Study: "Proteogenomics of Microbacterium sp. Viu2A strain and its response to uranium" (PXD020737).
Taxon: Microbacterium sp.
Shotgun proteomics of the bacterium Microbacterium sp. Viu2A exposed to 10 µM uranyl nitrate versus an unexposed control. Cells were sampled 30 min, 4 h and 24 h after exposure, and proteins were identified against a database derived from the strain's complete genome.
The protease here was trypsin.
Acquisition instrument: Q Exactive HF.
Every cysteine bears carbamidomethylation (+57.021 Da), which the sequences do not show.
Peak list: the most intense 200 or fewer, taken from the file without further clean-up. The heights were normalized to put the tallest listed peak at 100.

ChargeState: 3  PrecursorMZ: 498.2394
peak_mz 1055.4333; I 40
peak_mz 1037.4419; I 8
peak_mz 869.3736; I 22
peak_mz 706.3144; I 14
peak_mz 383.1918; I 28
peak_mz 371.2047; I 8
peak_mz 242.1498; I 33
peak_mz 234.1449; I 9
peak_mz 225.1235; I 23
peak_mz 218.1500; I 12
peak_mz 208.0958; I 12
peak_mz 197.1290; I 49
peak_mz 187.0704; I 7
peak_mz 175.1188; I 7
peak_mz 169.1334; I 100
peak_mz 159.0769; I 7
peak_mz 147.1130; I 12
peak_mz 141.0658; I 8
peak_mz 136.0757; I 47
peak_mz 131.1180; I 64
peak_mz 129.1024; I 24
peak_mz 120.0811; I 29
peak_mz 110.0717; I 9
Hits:
* LQPVADYGDYHSK, high, 99%
Modifications: none
Molecular formula: C67H97N17O22
Calculated monoisotopic mass: 1491.6994 Da
Share of listed intensity explained: 48%
Cleavages seen: 7 of 12
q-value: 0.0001
Order taken from the database: L1-Q2, P3-V4, A5-D6, G8-Y10
Annotated peaks:
y1	147.1130
y2	234.1449
y3	371.2047
y6	706.3144
y7	869.3736
y9	1055.4333
b2	242.1498
y1-18	129.1024
y9-18	1037.4419
b2-17	225.1235
int PVAD	383.1918
imm. H	110.0717
imm. Y	136.0757